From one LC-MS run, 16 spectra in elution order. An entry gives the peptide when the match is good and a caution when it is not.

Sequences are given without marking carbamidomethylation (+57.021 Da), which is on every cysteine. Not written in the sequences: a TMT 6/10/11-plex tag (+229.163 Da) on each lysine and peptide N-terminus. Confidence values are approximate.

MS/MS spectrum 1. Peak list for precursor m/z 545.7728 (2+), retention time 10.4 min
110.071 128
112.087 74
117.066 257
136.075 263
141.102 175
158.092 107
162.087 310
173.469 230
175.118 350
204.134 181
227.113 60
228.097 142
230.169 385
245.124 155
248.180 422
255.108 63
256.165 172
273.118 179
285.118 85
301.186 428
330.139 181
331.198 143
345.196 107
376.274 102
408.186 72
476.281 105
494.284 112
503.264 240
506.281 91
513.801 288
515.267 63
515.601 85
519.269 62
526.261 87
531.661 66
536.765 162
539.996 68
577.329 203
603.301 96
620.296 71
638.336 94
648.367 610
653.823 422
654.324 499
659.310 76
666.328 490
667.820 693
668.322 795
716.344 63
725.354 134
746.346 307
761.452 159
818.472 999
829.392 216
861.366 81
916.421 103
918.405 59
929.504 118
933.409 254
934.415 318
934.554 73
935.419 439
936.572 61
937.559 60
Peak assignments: 175.12 (y1); 659.31 (y5); 746.35 (y6); 345.20 (b1); 503.26 (b3); 666.33 (b4); 829.39 (b5); 916.42 (b6); 158.09 (y1-17); 245.12 (y2-17); 408.19 (y3-17); 638.34 (a4); 536.77 (prec-18(2+)); 112.09 (imm R-17); 136.08 (imm Y); 230.17 (cleaved tag)
Peptide call: N[Deamidated]SAYYSR
Estimated confidence: 99%
Modified residues: deamidation on N1; Protein match: Large ribosomal subunit protein uL18 (HT_0063640, G0SEG2)

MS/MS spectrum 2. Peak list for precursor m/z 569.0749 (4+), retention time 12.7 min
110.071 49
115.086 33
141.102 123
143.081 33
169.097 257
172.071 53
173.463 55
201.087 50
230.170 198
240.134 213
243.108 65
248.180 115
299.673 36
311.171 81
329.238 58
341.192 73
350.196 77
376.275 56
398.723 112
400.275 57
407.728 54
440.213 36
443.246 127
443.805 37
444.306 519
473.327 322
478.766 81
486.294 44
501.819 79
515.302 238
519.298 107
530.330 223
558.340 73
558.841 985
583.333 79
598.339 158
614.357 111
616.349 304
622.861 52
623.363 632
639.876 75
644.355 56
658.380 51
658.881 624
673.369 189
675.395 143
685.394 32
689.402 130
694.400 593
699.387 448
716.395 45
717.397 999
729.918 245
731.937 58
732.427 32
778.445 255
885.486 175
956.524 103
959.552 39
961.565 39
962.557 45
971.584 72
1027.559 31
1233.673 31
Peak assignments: 376.28 (y1); 473.33 (y2); 444.31 (y4(2+)); 501.82 (y5(2+)); 530.33 (y6(2+)); 558.84 (y7(2+)); 623.36 (y8(2+)); 658.88 (y9(2+)); 694.40 (y10(2+)); 729.92 (y11(2+)); 778.45 (y12(2+)); 519.30 (y12(3+)); 329.24 (b1); 400.28 (b2); 515.30 (b3); 616.35 (b4); 717.40 (b5); 885.49 (b7); 956.52 (b8); 1027.56 (b9); 614.36 (y8-18(2+)); 685.39 (y10-18(2+)); 598.34 (b4-18); 699.39 (b5-18); 689.40 (a5); 115.09 (int. AA-28); 141.10 (int. PA-28); 143.08 (int. AA); 169.10 (int. PA); 201.09 (int. AE); 240.13 (int. PAA); 311.17 (int. PAAA); 440.21 (int. PAAAE); 230.17 (cleaved tag)
Peptide call: VADTTPAAAEGGN[Deamidated]GKPK via the M+1 peak
Estimated confidence: 90%
Modified residues: deamidation on N13; Protein match: Putative tRNA-binding protein (CTHT_0035530, G0S6Y9)

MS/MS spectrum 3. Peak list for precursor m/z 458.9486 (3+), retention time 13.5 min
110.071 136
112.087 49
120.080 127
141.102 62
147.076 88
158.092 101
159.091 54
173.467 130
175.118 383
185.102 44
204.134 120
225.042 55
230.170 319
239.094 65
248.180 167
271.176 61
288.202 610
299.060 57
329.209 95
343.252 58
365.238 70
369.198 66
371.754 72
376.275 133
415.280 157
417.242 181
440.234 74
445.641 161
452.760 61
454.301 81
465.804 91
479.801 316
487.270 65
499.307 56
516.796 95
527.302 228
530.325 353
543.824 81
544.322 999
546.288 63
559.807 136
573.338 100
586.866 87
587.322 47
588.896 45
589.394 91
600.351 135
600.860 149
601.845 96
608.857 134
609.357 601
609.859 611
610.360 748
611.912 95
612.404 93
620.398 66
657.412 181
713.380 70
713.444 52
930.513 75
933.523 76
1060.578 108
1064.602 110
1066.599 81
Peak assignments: 175.12 (y1); 288.20 (y2); 417.24 (y3); 546.29 (y4); 516.80 (y6(2+)); 343.25 (b1); 415.28 (b3(2+)); 479.80 (b4(2+)); 544.32 (b5(2+)); 600.86 (b6(2+)); 158.09 (y1-17); 271.18 (y2-17); 112.09 (imm R-17); 230.17 (cleaved tag)
Peptide call: LKEEQ[Deamidated]LR
Estimated confidence: 98%
Modified residues: deamidation on Q5; Protein match: Septin-type G domain-containing protein (CTHT_0011000, G0S0R8)

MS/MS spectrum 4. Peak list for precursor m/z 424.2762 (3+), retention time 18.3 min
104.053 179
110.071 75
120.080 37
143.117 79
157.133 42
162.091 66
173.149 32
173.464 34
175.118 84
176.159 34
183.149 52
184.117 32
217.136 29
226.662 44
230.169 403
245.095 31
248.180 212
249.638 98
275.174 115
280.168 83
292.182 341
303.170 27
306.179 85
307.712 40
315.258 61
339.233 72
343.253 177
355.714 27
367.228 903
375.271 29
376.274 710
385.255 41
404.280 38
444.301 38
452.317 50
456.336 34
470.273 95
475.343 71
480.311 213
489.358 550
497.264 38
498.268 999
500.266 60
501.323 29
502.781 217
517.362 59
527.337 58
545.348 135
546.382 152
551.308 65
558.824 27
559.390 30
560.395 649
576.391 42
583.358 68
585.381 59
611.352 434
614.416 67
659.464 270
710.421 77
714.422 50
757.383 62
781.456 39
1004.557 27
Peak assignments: 376.27 (y1); 489.36 (y2); 560.40 (y3); 659.46 (y4); 367.23 (b1); 184.12 (b1(2+)); 498.27 (b2); 249.64 (b2(2+)); 611.35 (b3); 306.18 (b3(2+)); 710.42 (b4); 355.71 (b4(2+)); 781.46 (b5); 339.23 (a1); 470.27 (a2); 583.36 (a3); 104.05 (imm M); 110.07 (imm H); 230.17 (cleaved tag)
Peptide call: HMIVALK via the M+1 peak
Estimated confidence: 99%
Modified residues: only the fixed ones; Protein match: Acetyl-CoA carboxylase-like protein (CTHT_0021690, G0S3L5)

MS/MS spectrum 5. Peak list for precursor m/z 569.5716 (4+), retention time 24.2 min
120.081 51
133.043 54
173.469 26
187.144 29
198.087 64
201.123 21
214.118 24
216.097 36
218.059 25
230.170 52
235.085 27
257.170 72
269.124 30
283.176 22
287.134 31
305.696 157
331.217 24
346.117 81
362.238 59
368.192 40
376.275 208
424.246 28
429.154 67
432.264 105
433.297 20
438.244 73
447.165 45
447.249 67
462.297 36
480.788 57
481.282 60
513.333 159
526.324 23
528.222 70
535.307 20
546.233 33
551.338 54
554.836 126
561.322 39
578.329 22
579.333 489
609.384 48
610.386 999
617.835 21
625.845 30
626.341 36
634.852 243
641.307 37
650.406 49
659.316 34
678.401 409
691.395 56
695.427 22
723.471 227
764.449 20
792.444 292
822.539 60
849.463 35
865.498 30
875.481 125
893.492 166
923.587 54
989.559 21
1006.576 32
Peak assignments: 376.28 (y1); 513.33 (y2); 257.17 (y2(2+)); 610.39 (y3); 305.70 (y3(2+)); 723.47 (y4); 362.24 (y4(2+)); 822.54 (y5); 923.59 (y6); 462.30 (y6(2+)); 526.32 (y7(2+)); 554.84 (y8(2+)); 634.85 (y9(2+)); 691.40 (y10(2+)); 331.22 (b1); 432.26 (b2); 579.33 (b3); 678.40 (b4); 792.44 (b5); 893.49 (b6); 1006.58 (b7); 625.85 (y9-18(2+)); 626.34 (y9-17(2+)); 561.32 (b3-18); 875.48 (b6-18); 551.34 (a3); 650.41 (a4); 764.45 (a5); 865.50 (a6); 198.09 (int. NT-18); 201.12 (int. TV); 214.12 (int. VN); 216.10 (int. NT); 218.06 (int. CG); 269.12 (int. GQT-18); 287.13 (int. GQT); 346.12 (int. CGQ); 447.17 (int. CGQT); 120.08 (imm F); 133.04 (imm C(cam)); 230.17 (cleaved tag)
Peptide call: TTFVNTLCGQTVLPHK via the M+1 peak
Estimated confidence: 99%
Modified residues: only the fixed ones; Protein match: Septin-type G domain-containing protein (CTHT_0011000, G0S0R8)

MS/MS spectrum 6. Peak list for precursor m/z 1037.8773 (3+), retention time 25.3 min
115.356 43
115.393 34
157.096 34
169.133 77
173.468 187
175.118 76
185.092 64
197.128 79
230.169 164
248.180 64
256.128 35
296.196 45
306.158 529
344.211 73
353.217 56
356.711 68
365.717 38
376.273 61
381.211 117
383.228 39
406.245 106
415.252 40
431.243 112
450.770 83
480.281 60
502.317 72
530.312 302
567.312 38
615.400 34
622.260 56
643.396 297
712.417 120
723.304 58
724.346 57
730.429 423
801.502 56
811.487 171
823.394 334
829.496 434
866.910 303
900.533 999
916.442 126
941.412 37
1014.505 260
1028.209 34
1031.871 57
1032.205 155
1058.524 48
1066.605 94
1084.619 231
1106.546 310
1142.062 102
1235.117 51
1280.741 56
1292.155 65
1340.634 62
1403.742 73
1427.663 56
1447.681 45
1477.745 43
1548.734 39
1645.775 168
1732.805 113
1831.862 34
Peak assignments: 175.12 (y1); 344.21 (b1); 431.24 (b2); 530.31 (b3); 643.40 (b4); 730.43 (b5); 829.50 (b6); 900.53 (b7); 1084.62 (b9); 1280.74 (b11); 712.42 (b5-18); 811.49 (b6-18); 1066.61 (b9-18); 502.32 (a3); 615.40 (a4); 801.50 (a6); 157.10 (int. PS-28); 169.13 (int. PV-28); 185.09 (int. PS); 197.13 (int. PV); 256.13 (int. APS); 296.20 (int. PVV); 381.21 (int. PSPV); 383.23 (int. SPVV); 480.28 (int. PSPVV); 567.31 (int. PSPVVS); 230.17 (cleaved tag)
Peptide call: NSVISVAPSPVVSPTGGYFATGSGDMRAR via the M+2 peak
Estimated confidence: 90%
Modified residues: only the fixed ones; Protein match: Putative transcriptional repressor protein (CTHT_0070220, G0SHJ3)

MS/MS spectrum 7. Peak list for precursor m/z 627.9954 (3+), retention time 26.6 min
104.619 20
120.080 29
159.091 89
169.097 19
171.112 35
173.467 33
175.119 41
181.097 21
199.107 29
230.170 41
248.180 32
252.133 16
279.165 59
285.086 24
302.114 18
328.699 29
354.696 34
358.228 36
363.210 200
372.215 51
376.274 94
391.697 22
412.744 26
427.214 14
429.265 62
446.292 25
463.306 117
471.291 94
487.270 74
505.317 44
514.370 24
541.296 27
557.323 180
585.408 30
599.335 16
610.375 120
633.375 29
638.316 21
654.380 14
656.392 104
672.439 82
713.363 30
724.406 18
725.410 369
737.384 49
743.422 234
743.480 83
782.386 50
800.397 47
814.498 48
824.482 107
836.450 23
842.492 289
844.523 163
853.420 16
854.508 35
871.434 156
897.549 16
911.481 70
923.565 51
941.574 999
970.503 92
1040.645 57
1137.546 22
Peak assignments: 376.27 (y1); 463.31 (y2); 610.38 (y3); 911.48 (y5); 541.30 (y7(2+)); 358.23 (b1); 487.27 (b2); 713.36 (b4); 800.40 (b5); 871.43 (b6); 970.50 (b7); 782.39 (b5-18); 853.42 (b6-18); 120.08 (imm F); 159.09 (imm W); 230.17 (cleaved tag)
Peptide call: QEPESAVWDFSK via the M+1 peak
Estimated confidence: 99%
Modified residues: only the fixed ones; Protein match: Putative oxysterol binding protein (CTHT_0051110, G0SDA8)

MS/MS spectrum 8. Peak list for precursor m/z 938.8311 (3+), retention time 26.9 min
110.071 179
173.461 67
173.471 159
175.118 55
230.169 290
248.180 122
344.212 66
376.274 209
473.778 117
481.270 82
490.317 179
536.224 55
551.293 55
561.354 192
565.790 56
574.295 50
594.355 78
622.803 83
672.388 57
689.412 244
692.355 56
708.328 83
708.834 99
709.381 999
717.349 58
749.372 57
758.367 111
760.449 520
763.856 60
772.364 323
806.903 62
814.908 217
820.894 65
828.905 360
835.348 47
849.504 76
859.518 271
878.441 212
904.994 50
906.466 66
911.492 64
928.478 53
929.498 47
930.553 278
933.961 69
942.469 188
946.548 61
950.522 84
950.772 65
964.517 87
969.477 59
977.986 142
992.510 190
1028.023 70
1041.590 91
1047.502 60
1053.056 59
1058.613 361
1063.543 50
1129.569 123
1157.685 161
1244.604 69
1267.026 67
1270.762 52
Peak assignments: 376.27 (y1); 490.32 (y2); 561.35 (y3); 689.41 (y4); 760.45 (y5); 859.52 (y6); 930.55 (y7); 1058.61 (y8); 1157.69 (y9); 1270.76 (y10); 911.49 (y15(2+)); 1053.06 (y17(2+)); 344.21 (b1); 481.27 (b2); 594.36 (b3); 709.38 (b4); 992.51 (b6); 1129.57 (b7); 1244.60 (b8); 622.80 (b8(2+)); 708.33 (b10(2+)); 772.36 (b11(2+)); 828.91 (b12(2+)); 878.44 (b13(2+)); 942.47 (b14(2+)); 977.99 (b15(2+)); 672.39 (y4-17); 1041.59 (y8-17); 692.36 (b4-17); 763.86 (b11-17(2+)); 933.96 (b14-17(2+)); 969.48 (b15-17(2+)); 964.52 (a6); 536.22 (int. DPWH); 110.07 (imm H); 230.17 (cleaved tag); 708.83 (b10(2+) isotope)
Peptide call: NHLDPWHN[Deamidated]GNQLVQAVAQANK via the M+1 peak
Estimated confidence: 90%
Modified residues: deamidation on N8; Protein match: Beta-glucosidase cel3A (CTHT_0064940, G0SG40)

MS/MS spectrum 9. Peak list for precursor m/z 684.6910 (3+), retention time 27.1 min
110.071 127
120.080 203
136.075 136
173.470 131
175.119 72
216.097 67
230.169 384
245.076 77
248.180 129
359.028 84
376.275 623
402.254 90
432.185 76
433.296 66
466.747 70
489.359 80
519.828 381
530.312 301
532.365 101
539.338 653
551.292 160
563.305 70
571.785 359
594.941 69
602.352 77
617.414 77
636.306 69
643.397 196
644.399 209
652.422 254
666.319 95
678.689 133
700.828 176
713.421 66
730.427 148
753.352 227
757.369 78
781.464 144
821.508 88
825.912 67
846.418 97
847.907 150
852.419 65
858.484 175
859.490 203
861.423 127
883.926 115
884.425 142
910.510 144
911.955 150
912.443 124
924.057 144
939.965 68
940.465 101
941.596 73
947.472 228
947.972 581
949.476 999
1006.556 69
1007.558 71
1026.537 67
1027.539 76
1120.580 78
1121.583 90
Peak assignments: 376.28 (y1); 539.34 (y2); 652.42 (y3); 781.46 (y4); 910.51 (y5); 825.91 (y11(2+)); 861.42 (y12(2+)); 402.25 (b2); 530.31 (b3); 643.40 (b4); 730.43 (b5); 858.48 (b6); 852.42 (y12-18(2+)); 678.69 (prec-18(3+)); 1026.54 (prec(2+)); 120.08 (imm F); 136.08 (imm Y); 230.17 (cleaved tag)
Peptide call: TAQLSQFDEELYK with a sodium ion in place of a proton (+21.982 Da); the site is not settled
Estimated confidence: 90%
Protein match: serine--tRNA ligase (CTHT_0028030, G0S7G2)

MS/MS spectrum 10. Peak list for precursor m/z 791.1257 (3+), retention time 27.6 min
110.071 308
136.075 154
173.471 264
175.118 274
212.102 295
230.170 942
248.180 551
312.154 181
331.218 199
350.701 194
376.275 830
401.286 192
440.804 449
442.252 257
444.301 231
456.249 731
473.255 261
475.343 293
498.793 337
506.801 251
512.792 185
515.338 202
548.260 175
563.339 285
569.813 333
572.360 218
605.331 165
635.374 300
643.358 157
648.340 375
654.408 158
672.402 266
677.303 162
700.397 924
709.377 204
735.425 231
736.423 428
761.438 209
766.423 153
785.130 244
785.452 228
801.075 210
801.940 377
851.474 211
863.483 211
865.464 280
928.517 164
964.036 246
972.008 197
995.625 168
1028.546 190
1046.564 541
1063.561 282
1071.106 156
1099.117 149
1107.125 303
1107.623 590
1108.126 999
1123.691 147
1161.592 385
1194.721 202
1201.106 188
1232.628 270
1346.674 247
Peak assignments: 376.28 (y1); 440.80 (y3(2+)); 995.63 (y4); 1123.69 (y5); 1194.72 (y6); 654.41 (y7(2+)); 928.52 (y12(2+)); 964.04 (y13(2+)); 331.22 (b1); 444.30 (b2); 515.34 (b3); 572.36 (b4); 735.43 (b5); 863.48 (b6); 1063.56 (b8); 136.08 (imm Y); 230.17 (cleaved tag); 736.42 (b5 isotope)
Peptide call: TIAGYQAELAQDFKK via the M+1 peak
Estimated confidence: 99%
Modified residues: only the fixed ones; Protein match: Structural maintenance of chromosomes protein (CTHT_0026200, G0S6B9)

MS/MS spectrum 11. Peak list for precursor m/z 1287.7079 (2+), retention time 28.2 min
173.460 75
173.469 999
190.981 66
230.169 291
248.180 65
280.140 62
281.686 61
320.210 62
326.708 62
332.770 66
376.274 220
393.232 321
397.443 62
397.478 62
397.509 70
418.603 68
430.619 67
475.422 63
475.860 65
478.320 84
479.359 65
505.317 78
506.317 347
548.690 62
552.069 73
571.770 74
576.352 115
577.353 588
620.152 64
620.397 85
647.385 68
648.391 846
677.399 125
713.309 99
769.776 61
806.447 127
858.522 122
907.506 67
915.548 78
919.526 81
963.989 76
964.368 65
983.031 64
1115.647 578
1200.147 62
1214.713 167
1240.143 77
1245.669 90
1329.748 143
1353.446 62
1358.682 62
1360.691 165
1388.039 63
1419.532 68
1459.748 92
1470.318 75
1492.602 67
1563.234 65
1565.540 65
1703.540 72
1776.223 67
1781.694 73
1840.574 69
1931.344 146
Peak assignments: 376.27 (y1); 505.32 (y2); 576.35 (y3); 677.40 (y4); 806.45 (y5); 919.53 (y6); 1115.65 (y8); 1214.71 (y9); 1329.75 (y10); 393.23 (b1); 506.32 (b2); 577.35 (b3); 648.39 (b4); 858.52 (b6); 915.55 (b7); 1245.67 (b10); 1360.69 (b11); 1459.75 (b12); 478.32 (a2); 620.40 (a4); 230.17 (cleaved tag)
Peptide call: YIAAPLGSQN[Deamidated]DVPVIETAEK
Estimated confidence: 95%
Alternatives: YIAAPLGSQ[Deamidated]NDVPVIETAEK, 5%
Modified residues: deamidation on N10; Protein match: Putative bifunctional purine biosynthesis protein (CTHT_0057880, G0SCN7)

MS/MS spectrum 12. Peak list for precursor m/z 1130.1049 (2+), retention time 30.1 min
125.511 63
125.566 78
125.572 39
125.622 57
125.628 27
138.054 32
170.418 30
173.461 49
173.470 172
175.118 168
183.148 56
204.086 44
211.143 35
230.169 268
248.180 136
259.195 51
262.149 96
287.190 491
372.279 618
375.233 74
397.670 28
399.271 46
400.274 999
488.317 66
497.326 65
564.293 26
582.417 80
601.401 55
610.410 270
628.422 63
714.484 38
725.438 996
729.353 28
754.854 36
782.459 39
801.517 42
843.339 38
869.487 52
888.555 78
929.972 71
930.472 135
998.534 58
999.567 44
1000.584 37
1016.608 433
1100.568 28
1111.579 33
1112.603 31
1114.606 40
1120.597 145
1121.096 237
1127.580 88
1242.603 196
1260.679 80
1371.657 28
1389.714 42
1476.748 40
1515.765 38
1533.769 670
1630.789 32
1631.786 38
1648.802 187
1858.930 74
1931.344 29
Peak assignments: 175.12 (y1); 262.15 (y2); 375.23 (y3); 488.32 (y4); 601.40 (y5); 714.48 (y6); 801.52 (y7); 888.56 (y8); 1016.61 (y9); 1260.68 (y11); 1389.71 (y12); 1476.75 (y13); 1533.77 (y14); 1648.80 (y15); 1858.93 (y17); 929.97 (y17(2+)); 287.19 (b1); 400.27 (b2); 497.33 (b3); 610.41 (b4); 725.44 (b5); 782.46 (b6); 869.49 (b7); 998.53 (b8); 1127.58 (b9); 1242.60 (b10); 1114.61 (y10-17); 1515.77 (y14-18); 1630.79 (y15-18); 259.20 (a1); 372.28 (a2); 582.42 (a4); 1120.60 (prec-18(2+)); 1121.10 (prec-17(2+)); 183.15 (int. LP-28); 211.14 (int. LP); 230.17 (cleaved tag); 930.47 (y17(2+) isotope); 1631.79 (y15-18 isotope)
Peptide call: GLPLN[Deamidated]GSEEDQSSLLLISR via the M+1 peak
Estimated confidence: 90%
Modified residues: deamidation on N5; Protein match: Nuclease-like protein (CTHT_0061690, G0SFD8)

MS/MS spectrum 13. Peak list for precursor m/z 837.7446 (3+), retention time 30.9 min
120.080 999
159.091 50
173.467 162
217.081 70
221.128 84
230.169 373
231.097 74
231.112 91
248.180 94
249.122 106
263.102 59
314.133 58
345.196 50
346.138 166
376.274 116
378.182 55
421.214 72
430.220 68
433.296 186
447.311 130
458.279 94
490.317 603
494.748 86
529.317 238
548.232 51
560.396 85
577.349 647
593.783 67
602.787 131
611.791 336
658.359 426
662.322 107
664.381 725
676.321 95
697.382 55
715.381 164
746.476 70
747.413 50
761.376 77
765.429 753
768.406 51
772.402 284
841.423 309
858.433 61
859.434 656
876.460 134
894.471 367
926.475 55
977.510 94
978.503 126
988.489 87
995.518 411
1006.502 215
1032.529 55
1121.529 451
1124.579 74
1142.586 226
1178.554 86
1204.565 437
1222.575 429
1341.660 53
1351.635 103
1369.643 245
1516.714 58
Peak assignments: no assignments
Peptide call: unknown

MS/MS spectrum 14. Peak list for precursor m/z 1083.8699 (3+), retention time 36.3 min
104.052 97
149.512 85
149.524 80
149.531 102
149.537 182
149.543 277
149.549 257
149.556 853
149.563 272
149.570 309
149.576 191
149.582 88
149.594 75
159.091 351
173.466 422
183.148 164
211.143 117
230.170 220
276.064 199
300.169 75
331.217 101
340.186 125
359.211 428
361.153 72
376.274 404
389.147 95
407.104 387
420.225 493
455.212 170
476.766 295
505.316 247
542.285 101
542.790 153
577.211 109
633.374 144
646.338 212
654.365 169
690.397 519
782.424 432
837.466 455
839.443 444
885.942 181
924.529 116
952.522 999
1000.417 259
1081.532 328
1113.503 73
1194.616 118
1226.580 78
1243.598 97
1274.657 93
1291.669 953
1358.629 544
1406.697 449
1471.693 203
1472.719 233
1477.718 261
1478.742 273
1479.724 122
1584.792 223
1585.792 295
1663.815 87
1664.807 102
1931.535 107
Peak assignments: 376.27 (y1); 505.32 (y2); 633.37 (y3); 690.40 (y4); 837.47 (y5); 1081.53 (y7); 1194.62 (y8); 1291.67 (y9); 646.34 (y9(2+)); 1406.70 (y10); 1663.82 (y12); 359.21 (b1); 654.37 (b4); 782.42 (b5); 839.44 (b6); 952.52 (b7); 1243.60 (b9); 1358.63 (b10); 1584.79 (b12); 1226.58 (b9-17); 331.22 (a1); 924.53 (a7); 183.15 (int. PL-28); 211.14 (int. PL); 276.06 (int. CD); 300.17 (int. LW); 340.19 (int. PLE); 389.15 (int. CDI); 407.10 (int. MCD); 455.21 (int. DPLE); 104.05 (imm M); 159.09 (imm W); 230.17 (cleaved tag); 1585.79 (b12 isotope); 1664.81 (y12 isotope)
Peptide call: EPPTQGLMCDILWADPLEDFGQEK via the M+2 peak
Estimated confidence: 99%
Modified residues: only the fixed ones; Protein match: Serine/threonine-protein phosphatase (CTHT_0067500, G0SGT5)

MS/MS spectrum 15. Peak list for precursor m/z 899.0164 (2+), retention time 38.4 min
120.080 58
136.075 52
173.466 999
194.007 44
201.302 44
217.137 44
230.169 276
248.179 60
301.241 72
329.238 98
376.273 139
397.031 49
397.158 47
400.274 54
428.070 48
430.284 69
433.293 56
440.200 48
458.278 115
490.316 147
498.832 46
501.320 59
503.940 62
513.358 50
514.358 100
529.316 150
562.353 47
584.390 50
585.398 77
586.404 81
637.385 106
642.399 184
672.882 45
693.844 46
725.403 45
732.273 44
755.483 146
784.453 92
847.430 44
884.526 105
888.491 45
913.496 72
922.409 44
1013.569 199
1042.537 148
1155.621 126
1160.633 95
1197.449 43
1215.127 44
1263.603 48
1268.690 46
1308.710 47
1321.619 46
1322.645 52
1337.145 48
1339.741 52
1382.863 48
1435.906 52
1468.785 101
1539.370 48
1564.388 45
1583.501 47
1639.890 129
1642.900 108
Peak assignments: 376.27 (y1); 433.29 (y2); 490.32 (y3); 637.39 (y4); 784.45 (y5); 913.50 (y6); 1042.54 (y7); 1155.62 (y8); 1339.74 (y10); 1468.79 (y11); 329.24 (b1); 458.28 (b2); 529.32 (b3); 642.40 (b4); 755.48 (b5); 884.53 (b6); 1013.57 (b7); 1160.63 (b8); 301.24 (a1); 430.28 (a2); 501.32 (a3); 120.08 (imm F); 230.17 (cleaved tag)
Peptide call: VQ[Deamidated]ALIEEFFGGK
Estimated confidence: 90%
Modified residues: deamidation on Q2; Protein match: Endoplasmic reticulum chaperone BiP (CTHT_0044200, G0S916)

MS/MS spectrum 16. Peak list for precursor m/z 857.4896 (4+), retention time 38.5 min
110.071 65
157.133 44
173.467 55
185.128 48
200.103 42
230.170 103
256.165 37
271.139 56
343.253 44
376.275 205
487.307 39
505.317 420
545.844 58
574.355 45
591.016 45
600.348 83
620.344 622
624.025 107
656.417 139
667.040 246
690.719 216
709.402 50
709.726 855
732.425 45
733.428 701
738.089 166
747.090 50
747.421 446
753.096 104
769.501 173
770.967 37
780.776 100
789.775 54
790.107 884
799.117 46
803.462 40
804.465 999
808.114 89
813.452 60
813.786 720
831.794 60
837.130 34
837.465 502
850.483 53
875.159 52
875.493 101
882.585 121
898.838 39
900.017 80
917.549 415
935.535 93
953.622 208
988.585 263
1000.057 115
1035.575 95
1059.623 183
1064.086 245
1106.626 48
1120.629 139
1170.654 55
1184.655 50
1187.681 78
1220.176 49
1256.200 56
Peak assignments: 376.28 (y1); 505.32 (y2); 620.34 (y3); 733.43 (y4); 804.47 (y5); 917.55 (y6); 988.59 (y7); 1059.62 (y8); 1187.68 (y9); 487.31 (y2-18); 1170.65 (y9-17); 256.17 (int. AAI); 271.14 (int. QAA); 110.07 (imm H); 230.17 (cleaved tag)
Peptide call: ARILAEILAHGYCVAEAGIQAAIALDEK via the M+2 peak
Estimated confidence: 90%
Modified residues: only the fixed ones; Protein match: RNA recognition motif-containing protein (CTHT_0044440, G0S940)

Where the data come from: Sample source (organism): Thermochaetoides thermophila. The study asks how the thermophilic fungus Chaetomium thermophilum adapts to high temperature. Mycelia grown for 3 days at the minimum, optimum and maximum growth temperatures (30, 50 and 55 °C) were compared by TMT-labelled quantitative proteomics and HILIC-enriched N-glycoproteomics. Experimental condition: strain: CGMCC 3.17990; material: mycelium; medium: CCM medium; time: 3 days growth; temperature: 30, 50 and 55 °C mixed in one TMT set; fraction: 11. Cleavage enzyme: trypsin. Note that the data were acquired on Q Exactive Plus with HCD fragmentation.